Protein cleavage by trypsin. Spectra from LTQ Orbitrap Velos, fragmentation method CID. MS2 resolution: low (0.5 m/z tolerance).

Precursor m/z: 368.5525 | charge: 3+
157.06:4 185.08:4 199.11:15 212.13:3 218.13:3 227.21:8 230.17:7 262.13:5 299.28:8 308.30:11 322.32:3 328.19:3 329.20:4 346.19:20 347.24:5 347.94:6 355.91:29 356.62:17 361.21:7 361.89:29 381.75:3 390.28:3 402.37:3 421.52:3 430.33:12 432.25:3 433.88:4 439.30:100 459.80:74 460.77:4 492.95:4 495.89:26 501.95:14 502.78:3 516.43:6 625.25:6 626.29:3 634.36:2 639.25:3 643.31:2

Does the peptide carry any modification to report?
Nope.

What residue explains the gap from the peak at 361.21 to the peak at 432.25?
The interval measures 71.04 and matches alanine (A), residue mass 71.04.

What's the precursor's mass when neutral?
The value is 1102.636 Da, the product of (m/z − 1.00728) and 3.

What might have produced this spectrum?
LIDKTTAVSR
Confidence: near certain
Could also be: nothing close

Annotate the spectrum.
199.11 is a2+, 227.21 is b2+, 262.13 is y2+, 361.21 is y3+, 381.75 is y7++, 430.33 is y8-H2O++, 432.25 is y4+, 439.30 is y8++, 495.89 is y9++, 634.36 is y6+

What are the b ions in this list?
b2.

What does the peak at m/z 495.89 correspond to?
m/z 495.89: y9++, the last 9 residues (IDKTTAVSR), charge 2+.

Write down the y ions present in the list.
y2, y3, y4, y6, y7, y8 and y9.